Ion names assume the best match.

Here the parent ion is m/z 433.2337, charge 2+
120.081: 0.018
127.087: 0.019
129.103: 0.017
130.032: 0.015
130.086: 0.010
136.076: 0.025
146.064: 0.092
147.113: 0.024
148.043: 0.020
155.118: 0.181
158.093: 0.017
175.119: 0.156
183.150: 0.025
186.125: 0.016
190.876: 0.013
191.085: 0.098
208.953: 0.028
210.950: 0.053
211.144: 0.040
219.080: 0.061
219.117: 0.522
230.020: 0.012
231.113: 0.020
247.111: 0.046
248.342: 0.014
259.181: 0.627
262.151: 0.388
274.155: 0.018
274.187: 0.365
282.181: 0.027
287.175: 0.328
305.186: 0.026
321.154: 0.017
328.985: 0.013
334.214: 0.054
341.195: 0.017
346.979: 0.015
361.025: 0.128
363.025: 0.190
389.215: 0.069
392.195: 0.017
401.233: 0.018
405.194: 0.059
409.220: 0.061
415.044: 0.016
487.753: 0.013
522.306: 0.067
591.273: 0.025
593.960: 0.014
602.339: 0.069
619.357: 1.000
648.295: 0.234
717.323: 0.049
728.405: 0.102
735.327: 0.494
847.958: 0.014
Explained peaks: y1 (175.119) | y3 (409.220) | y4 (522.306) | y5 (619.357) | b2 (247.111) | y1-NH3 (158.093) | y2-NH3 (321.154) | y3-NH3 (392.195) | a2 (219.117) | precursor-CH4SO^2 (401.233) | int. PLA (282.181) | Imm-Y (136.076)
Top candidate: M(ox)VPLAYR
Probability correct: 95%
Modifications: oxidation on M1; Chemical formula: C39H64N10O10S; Theoretical neutral mass: 864.4528 Da; Order not fixed by the main ion series: M1-V2, A5-Y6

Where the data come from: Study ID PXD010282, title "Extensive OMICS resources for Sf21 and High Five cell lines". Species listed for the study: Spodoptera frugiperda and Trichoplusia ni. Sample details: strain: High Five; material: cells; extract: tryptic peptides, high pH reversed-phase prefractionated; method: MaxQuant Andromeda peak list, HCD FTMS. Proteolytic enzyme: trypsin. The software merged each recognised isotope cluster into one peak at charge 1.